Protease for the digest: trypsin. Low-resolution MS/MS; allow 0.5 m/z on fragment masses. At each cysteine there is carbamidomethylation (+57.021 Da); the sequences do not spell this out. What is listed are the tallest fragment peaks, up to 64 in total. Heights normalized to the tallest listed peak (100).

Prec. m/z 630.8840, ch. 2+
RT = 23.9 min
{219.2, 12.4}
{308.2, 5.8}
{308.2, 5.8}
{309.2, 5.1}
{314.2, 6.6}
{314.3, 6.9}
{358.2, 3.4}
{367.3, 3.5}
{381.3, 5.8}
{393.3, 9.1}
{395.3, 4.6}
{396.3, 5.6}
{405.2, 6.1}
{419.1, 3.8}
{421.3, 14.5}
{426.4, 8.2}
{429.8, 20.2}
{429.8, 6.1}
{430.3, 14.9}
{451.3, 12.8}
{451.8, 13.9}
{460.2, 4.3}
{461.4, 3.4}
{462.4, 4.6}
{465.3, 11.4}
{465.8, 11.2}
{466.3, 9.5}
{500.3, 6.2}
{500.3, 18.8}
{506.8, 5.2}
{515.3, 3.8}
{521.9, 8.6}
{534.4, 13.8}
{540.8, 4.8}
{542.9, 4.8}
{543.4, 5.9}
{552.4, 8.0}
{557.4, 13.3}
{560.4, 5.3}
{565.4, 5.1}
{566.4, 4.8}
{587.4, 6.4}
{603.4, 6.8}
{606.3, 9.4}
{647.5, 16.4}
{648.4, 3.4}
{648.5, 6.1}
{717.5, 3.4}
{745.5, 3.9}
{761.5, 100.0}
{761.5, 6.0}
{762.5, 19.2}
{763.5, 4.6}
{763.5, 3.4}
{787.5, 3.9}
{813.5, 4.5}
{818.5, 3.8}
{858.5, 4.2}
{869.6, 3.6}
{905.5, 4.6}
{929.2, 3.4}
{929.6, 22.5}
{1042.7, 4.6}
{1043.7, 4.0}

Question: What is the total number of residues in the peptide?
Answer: Peptide length = 12 residues.

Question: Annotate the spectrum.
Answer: y2 at 219.2, y5 at 500.3, b3 at 308.2, b4 at 421.3, b5 at 534.4, b6 at 647.5, b7 at 761.5, b8 at 858.5, b8^2 at 429.8, b9 at 929.6, b9^2 at 465.3, b10 at 1042.7, b10^2 at 521.9, y3-H2O at 314.3, a4 at 393.3, b6 13C at 648.4

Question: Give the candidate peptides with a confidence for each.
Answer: LGHLLLNPALSL, near certain

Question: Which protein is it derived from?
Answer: ATP synthase subunit 5, mitochondrial (ATP5, P09457), residues 70 to 81.